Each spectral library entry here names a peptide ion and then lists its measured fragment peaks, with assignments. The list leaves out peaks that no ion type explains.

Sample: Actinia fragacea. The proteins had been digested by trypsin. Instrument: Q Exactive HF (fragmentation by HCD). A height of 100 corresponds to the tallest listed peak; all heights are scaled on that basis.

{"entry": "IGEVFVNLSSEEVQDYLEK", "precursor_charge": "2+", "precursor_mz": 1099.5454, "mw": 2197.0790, "mzs": [120.081, 129.103, 136.076, 147.113, 171.113, 187.072, 219.150, 228.134, 229.119, 247.144, 258.145, 276.156, 286.140, 300.156, 361.187, 371.229, 389.240, 399.224, 402.202, 433.208, 518.298, 546.292, 552.303, 645.362, 667.330, 742.383, 795.387, 894.456, 1023.500, 1152.542, 1239.572, 1326.605, 1439.688, 1536.717, 1553.729, 1652.800, 1799.872, 1800.866], "intensities": [34, 25, 11, 18, 31, 13, 16, 15, 12, 34, 15, 16, 54, 86, 19, 26, 19, 35, 12, 45, 18, 31, 33, 13, 28, 12, 32, 21, 18, 17, 41, 100, 31, 11, 71, 31, 19, 24], "annotation": ["F immonium", "y1-H2O", "Y immonium", "y1", "b2", "internal-GE", "internal-VF-CO", "internal-NL", "internal-EV", "internal-VF", "y2-H2O", "y2", "internal-GEV", "b3", "internal-FVN", "y3-H2O", "y3", "b4", "internal-NLSS", "internal-GEVF", "a5", "b5", "y4", "b6", "y5", "b7-NH3", "y6", "y7", "y8", "y9", "y10", "y11", "y12", "y13-NH3", "y13", "y14", "y15", "y15 isotope"]}
Probability correct: 99%

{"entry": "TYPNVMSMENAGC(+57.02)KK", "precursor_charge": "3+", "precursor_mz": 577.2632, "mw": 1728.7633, "mzs": [102.056, 104.053, 129.103, 130.087, 133.043, 136.076, 147.113, 184.108, 186.124, 212.103, 214.119, 237.124, 265.119, 275.209, 289.133, 311.172, 435.240, 442.212, 489.225, 492.260, 512.731, 529.243, 563.297, 627.786, 677.341, 684.807, 724.823, 733.332, 806.382, 937.425, 1007.436, 1024.455, 1155.495, 1254.564, 1368.619, 1369.619], "intensities": [5, 9, 15, 4, 3, 19, 6, 5, 8, 41, 5, 100, 9, 3, 3, 27, 2, 4, 3, 8, 4, 3, 8, 4, 9, 5, 2, 14, 6, 6, 2, 18, 16, 6, 2, 2], "annotation": ["E immonium", "M immonium", "y1-H2O", "y1-NH3", "C(cam) immonium", "Y immonium", "y1", "internal-PN-CO", "internal-NV-CO", "internal-PN", "internal-NV", "a2", "b2", "y2", "internal-C(+57.02)K", "internal-PNV", "y3", "internal-PNVM", "y13+++", "y4", "y9++", "internal-PNVMS", "y5", "y11++", "y6", "y12++", "y13-NH3++", "y13++", "y7", "y8", "y9-NH3", "y9", "y10", "y11", "y12", "y12 isotope"]}
Probability correct: 99%

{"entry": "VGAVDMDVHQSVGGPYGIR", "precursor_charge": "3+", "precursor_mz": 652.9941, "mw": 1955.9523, "mzs": [101.072, 104.054, 110.072, 129.103, 136.076, 143.118, 157.098, 171.113, 175.119, 216.098, 228.135, 266.125, 343.162, 362.102, 461.171, 585.804, 605.340, 635.341, 662.364, 692.852, 693.351, 719.384, 758.373, 807.375, 815.886, 818.452, 865.418, 900.937, 905.484, 929.455, 1016.521, 1033.541, 1170.602], "intensities": [21, 11, 35, 40, 35, 35, 100, 15, 40, 11, 99, 14, 18, 18, 13, 46, 12, 28, 20, 12, 14, 76, 24, 17, 65, 22, 27, 16, 81, 59, 14, 73, 53], "annotation": ["Q immonium", "M immonium", "H immonium", "a2", "Y immonium", "internal-AV-CO", "b2", "internal-AV", "y1", "internal-QS", "b3", "internal-HQ", "internal-GAVD", "internal-DMD", "internal-VDMD", "y11++", "y5", "y12++", "y6", "y13++", "y13++ isotope", "y7", "y14++", "y15-NH3++", "y15++", "y8", "y16++", "y17++", "y9", "y18++", "y10-NH3", "y10", "y11"]}
Probability correct: 99%